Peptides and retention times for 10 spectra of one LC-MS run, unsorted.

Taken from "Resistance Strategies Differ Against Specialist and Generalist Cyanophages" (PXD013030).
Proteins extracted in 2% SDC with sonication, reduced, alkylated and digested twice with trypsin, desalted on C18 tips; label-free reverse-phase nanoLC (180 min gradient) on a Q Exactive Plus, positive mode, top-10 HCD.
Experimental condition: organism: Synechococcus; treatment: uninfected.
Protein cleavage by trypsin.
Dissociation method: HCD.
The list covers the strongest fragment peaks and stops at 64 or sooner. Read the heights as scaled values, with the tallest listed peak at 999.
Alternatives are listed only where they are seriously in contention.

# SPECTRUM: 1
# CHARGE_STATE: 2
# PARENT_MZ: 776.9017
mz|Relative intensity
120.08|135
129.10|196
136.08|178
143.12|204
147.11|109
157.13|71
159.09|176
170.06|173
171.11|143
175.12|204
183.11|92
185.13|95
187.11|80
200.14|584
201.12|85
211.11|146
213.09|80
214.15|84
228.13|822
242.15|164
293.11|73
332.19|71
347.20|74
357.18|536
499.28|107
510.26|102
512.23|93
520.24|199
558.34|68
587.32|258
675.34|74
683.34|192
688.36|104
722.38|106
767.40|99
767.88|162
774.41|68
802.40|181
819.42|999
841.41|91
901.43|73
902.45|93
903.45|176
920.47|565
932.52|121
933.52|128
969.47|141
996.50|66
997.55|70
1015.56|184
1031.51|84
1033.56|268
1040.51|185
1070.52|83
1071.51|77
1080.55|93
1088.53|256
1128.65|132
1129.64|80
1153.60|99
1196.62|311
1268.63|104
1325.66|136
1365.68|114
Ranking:
1. NLEYITPPISDYK (0.99)
Matched peaks:
| m/z | ion |
|---|---|
| 129.10 | y1-H2O |
| 136.08 | Y immonium |
| 147.11 | y1 |
| 183.11 | int. IS-H2O |
| 200.14 | a2 |
| 201.12 | int. IS |
| 211.11 | b2-NH3 |
| 228.13 | b2 |
| 293.11 | int. EY |
| 357.18 | b3 |
| 510.26 | int. PPISD |
| 512.23 | y4 |
| 520.24 | b4 |
| 722.38 | y6 |
| 802.40 | y7-NH3 |
| 819.42 | y7 |
| 903.45 | y8-NH3 |
| 920.47 | y8 |
| 1033.56 | y9 |
| 1196.62 | y10 |
| 1325.66 | y11 |
Looks chimeric with: AVAIMKSAATALIGQTNTPASGGAK (3+), giving b2 171.11, b3 242.15, y4 332.19, y7 587.32, y8 688.36, b11 1015.56, y11 1031.51, y12 1088.53
RT (min): 154.1

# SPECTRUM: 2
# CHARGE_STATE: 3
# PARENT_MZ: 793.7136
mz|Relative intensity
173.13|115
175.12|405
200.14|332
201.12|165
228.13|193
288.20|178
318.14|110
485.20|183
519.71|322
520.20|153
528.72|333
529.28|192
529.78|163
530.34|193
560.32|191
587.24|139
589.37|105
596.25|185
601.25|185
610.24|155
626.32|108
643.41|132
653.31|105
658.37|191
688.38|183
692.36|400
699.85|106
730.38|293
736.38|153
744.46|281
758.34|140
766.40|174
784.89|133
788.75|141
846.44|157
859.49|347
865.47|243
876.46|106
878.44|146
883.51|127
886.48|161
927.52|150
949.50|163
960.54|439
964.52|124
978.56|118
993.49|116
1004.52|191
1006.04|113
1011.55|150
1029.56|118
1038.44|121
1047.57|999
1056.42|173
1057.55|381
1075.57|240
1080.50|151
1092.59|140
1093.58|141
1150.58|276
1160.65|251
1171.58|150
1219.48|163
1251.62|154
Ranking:
1. M(+15.99)PQVHC(+57.02)AESYLSTDTIELLR (0.99)
Matched peaks:
| m/z | ion |
|---|---|
| 175.12 | y1 |
| 288.20 | y2 |
| 485.20 | b8++ |
| 519.71 | b9-H2O++ |
| 520.20 | b9-NH3++ |
| 528.72 | b9++ |
| 601.25 | b10-H2O++ |
| 610.24 | b10++ |
| 643.41 | y5 |
| 744.46 | y6 |
| 859.49 | y7 |
| 960.54 | y8 |
| 1029.56 | y9-H2O |
| 1047.57 | y9 |
| 1056.42 | b9 |
| 1160.65 | y10 |
| 1219.48 | b10 |
Looks chimeric with: TSFTGEDM(+15.99)LTTVLR (2+), giving y5 589.37, y8 964.52, y10 1150.58, y11 1251.62
RT (min): 182.9

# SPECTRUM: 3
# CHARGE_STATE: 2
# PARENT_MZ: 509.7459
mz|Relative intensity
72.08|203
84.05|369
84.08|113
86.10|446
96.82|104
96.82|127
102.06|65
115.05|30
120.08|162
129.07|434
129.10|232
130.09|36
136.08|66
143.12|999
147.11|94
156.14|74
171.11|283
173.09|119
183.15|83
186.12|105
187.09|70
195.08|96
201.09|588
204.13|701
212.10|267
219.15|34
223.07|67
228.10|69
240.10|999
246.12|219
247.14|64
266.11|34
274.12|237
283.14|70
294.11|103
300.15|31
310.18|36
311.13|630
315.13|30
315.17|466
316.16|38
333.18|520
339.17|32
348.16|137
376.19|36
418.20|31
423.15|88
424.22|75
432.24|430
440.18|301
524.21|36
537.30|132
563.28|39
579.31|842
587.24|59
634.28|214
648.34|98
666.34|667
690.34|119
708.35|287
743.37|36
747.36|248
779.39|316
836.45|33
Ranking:
1. (-17.03)-QQAEFVEGK (0.99)
Matched peaks:
| m/z | ion |
|---|---|
| 72.08 | V immonium |
| 84.05 | a1 |
| 84.08 | K-NH3 immonium |
| 102.06 | E immonium |
| 120.08 | F immonium |
| 129.10 | y1-H2O |
| 130.09 | y1-NH3 |
| 147.11 | y1 |
| 173.09 | int. AE-CO |
| 186.12 | y2-H2O |
| 201.09 | int. AE |
| 204.13 | y2 |
| 212.10 | a2 |
| 219.15 | int. FV-CO |
| 223.07 | b2-NH3 |
| 240.10 | b2 |
| 247.14 | int. FV |
| 283.14 | a3 |
| 294.11 | b3-NH3 |
| 311.13 | b3 |
| 315.17 | y3-H2O |
| 333.18 | y3 |
| 348.16 | int. AEF |
| 376.19 | int. EFV |
| 423.15 | b4-NH3 |
| 432.24 | y4 |
| 440.18 | b4 |
| 579.31 | y5 |
| 587.24 | b5 |
| 690.34 | y6-H2O |
| 708.35 | y6 |
| 779.39 | y7 |
RT (min): 92.3

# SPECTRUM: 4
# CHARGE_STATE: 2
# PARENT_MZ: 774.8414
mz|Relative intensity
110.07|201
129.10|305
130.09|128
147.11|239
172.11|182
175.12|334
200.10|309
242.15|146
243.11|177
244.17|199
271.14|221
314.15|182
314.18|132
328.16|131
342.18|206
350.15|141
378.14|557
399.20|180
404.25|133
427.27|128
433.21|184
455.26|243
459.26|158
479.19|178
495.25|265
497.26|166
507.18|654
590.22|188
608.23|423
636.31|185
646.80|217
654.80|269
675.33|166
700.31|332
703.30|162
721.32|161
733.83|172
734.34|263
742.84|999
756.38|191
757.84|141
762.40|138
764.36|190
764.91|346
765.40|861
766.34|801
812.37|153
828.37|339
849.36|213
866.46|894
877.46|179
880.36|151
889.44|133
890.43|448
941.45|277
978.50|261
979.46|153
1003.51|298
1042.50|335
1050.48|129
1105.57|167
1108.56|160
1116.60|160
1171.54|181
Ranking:
1. (-17.03)-QEHETLQSQYM(+15.99)R (0.99)
Matched peaks:
| m/z | ion |
|---|---|
| 110.07 | H immonium |
| 175.12 | y1 |
| 350.15 | a3 |
| 378.14 | b3 |
| 479.19 | a4 |
| 507.18 | b4 |
| 590.22 | b5-H2O |
| 608.23 | b5 |
| 636.31 | y5-CH4SO |
| 654.80 | y10++ |
| 700.31 | y5 |
| 703.30 | b6-H2O |
| 742.84 | p-CH4SO++ |
| 764.36 | y6-CH4SO |
| 828.37 | y6 |
| 877.46 | y7-CH4SO |
| 941.45 | y7 |
| 978.50 | y8-CH4SO |
| 1042.50 | y8 |
| 1171.54 | y9 |
RT (min): 79.6

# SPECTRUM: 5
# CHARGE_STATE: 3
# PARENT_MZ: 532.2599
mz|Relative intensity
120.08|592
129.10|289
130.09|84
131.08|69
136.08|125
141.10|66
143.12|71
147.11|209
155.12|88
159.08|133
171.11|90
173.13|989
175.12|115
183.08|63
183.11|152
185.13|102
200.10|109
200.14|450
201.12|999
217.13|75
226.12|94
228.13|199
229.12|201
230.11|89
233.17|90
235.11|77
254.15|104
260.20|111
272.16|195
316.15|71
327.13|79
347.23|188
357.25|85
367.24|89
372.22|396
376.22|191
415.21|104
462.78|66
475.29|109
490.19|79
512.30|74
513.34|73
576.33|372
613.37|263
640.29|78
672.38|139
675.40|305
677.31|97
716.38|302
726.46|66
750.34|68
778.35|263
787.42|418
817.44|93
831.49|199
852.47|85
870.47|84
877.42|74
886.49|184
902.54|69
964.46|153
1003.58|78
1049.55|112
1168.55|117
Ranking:
1. NLAQGFSVTFDHMK (0.99)
Matched peaks:
| m/z | ion |
|---|---|
| 120.08 | F immonium |
| 129.10 | y1-H2O |
| 130.09 | y1-NH3 |
| 147.11 | y1 |
| 200.14 | a2 |
| 228.13 | b2 |
| 415.21 | y3 |
| 640.29 | y11-NH3++ |
| 677.31 | y5 |
| 778.35 | y6 |
| 877.42 | y7 |
| 964.46 | y8 |
| 1168.55 | y10 |
Looks chimeric with: DIFSQTAGVVTVTQK (3+), giving b2 229.12, y3 376.22, y4 475.29, y5 576.33, y6 675.40, y8 831.49, y10 1003.58
RT (min): 162.2

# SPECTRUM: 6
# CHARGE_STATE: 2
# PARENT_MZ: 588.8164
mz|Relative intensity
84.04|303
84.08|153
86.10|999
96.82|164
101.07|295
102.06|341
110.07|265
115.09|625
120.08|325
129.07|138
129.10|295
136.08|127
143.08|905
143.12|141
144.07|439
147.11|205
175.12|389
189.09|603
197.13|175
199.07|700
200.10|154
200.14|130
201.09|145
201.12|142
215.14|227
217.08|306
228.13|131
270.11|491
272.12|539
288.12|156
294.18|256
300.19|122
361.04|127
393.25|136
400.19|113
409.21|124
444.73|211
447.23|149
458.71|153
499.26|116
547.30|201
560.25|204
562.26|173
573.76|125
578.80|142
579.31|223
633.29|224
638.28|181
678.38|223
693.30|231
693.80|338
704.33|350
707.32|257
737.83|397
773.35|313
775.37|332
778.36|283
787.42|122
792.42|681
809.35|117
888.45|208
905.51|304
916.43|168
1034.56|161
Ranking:
1. AAEINADVVFK (0.99)
Matched peaks:
| m/z | ion |
|---|---|
| 84.04 | E-H2O immonium |
| 84.08 | K-NH3 immonium |
| 86.10 | L/I immonium |
| 102.06 | E immonium |
| 115.09 | a2 |
| 120.08 | F immonium |
| 129.10 | y1-H2O |
| 143.08 | b2 |
| 147.11 | y1 |
| 272.12 | b3 |
| 294.18 | y2 |
| 393.25 | y3 |
| 499.26 | b5 |
| 678.38 | y6 |
| 792.42 | y7 |
| 905.51 | y8 |
| 1034.56 | y9 |
Looks chimeric with: M(+15.99)KTPLTEAVAAADSQGR (3+), giving y1 175.12, y4 447.23, y5 562.26, y6 633.29, y7 704.33, y8 775.37, b8 888.45
RT (min): 132.7

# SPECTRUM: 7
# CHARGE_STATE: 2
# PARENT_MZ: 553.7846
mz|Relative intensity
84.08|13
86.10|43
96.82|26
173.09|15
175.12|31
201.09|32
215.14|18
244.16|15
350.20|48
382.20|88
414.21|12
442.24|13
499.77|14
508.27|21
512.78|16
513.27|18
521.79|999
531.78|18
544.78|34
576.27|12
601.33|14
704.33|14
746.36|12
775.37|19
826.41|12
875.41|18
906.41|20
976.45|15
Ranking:
1. ITETRPM(+15.99)SR (0.99)
Matched peaks:
| m/z | ion |
|---|---|
| 86.10 | L/I immonium |
| 175.12 | y1 |
| 215.14 | b2 |
| 350.20 | y6-CH4SO++ |
| 382.20 | y6++ |
| 414.21 | b7-H2O++ |
| 442.24 | y4-CH4SO |
| 521.79 | p-CH4SO++ |
| 544.78 | p-H2O++ |
| 601.33 | b5 |
| 746.36 | y6-NH3 |
| 875.41 | y7-NH3 |
| 976.45 | y8-NH3 |
RT (min): 43.6

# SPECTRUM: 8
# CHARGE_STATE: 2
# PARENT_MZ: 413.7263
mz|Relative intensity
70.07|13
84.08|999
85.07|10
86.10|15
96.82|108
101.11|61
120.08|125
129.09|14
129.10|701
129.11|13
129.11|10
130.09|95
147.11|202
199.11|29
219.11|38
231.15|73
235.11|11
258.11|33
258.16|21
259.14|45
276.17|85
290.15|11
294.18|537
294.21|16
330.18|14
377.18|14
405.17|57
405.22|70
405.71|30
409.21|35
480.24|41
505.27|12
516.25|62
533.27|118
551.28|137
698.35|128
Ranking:
1. KFAADFK (0.99)
Matched peaks:
| m/z | ion |
|---|---|
| 84.08 | K-NH3 immonium |
| 101.11 | a1 |
| 120.08 | F immonium |
| 129.10 | y1-H2O |
| 130.09 | y1-NH3 |
| 147.11 | y1 |
| 219.11 | int. FA |
| 258.11 | int. AAD |
| 258.16 | b2-H2O |
| 259.14 | b2-NH3 |
| 276.17 | b2 |
| 290.15 | int. FAA |
| 294.18 | y2 |
| 330.18 | b3-NH3 |
| 409.21 | y3 |
| 480.24 | y4 |
| 505.27 | a5 |
| 516.25 | b5-NH3 |
| 533.27 | b5 |
| 551.28 | y5 |
| 698.35 | y6 |
RT (min): 63.6

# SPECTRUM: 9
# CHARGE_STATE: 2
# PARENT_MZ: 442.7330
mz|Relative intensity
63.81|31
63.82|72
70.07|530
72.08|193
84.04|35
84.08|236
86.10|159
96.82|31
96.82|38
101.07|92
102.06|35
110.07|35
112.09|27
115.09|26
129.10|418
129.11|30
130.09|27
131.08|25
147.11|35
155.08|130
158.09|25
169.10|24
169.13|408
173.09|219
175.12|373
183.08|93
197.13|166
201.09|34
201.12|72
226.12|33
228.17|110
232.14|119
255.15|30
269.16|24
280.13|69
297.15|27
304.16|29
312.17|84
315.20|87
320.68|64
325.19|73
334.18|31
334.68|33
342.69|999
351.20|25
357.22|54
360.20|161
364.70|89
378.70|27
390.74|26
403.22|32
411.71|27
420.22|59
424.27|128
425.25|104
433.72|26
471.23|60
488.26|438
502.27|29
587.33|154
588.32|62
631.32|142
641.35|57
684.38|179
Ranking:
1. EAPVQQGR (0.99)
Matched peaks:
| m/z | ion |
|---|---|
| 70.07 | P immonium |
| 72.08 | V immonium |
| 84.04 | E-H2O immonium |
| 101.07 | Q immonium |
| 102.06 | a1 |
| 112.09 | R-NH3 immonium |
| 158.09 | y1-NH3 |
| 169.10 | int. AP |
| 169.13 | int. PV-CO |
| 173.09 | a2 |
| 175.12 | y1 |
| 183.08 | b2-H2O |
| 197.13 | int. PV |
| 201.09 | b2 |
| 232.14 | y2 |
| 280.13 | b3-H2O |
| 325.19 | int. PVQ |
| 334.18 | y6-NH3++ |
| 342.69 | y6++ |
| 360.20 | y3 |
| 433.72 | p-H2O++ |
| 471.23 | y4-NH3 |
| 488.26 | y4 |
| 587.33 | y5 |
| 684.38 | y6 |
RT (min): 42.5

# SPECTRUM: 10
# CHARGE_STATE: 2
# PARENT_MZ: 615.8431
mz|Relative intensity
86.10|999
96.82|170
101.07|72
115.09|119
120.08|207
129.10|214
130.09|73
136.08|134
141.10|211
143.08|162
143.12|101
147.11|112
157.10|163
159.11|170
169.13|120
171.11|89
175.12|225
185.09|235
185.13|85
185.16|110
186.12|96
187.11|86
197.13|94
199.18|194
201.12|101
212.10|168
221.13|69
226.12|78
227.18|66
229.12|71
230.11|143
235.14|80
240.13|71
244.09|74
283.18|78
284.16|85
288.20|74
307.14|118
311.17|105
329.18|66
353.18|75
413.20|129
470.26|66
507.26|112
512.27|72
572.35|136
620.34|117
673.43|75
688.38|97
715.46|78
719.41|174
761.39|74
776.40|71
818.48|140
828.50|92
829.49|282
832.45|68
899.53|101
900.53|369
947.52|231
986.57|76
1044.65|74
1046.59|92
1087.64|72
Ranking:
1. SPVEVVISLC(+57.02)K (0.99)
Matched peaks:
| m/z | ion |
|---|---|
| 86.10 | L/I immonium |
| 129.10 | y1-H2O |
| 130.09 | y1-NH3 |
| 147.11 | y1 |
| 157.10 | a2 |
| 185.09 | b2 |
| 284.16 | b3 |
| 307.14 | y2 |
| 413.20 | b4 |
| 507.26 | y4 |
| 512.27 | b5 |
| 620.34 | y5 |
| 719.41 | y6 |
| 818.48 | y7 |
| 947.52 | y8 |
| 1046.59 | y9 |
RT (min): 157.3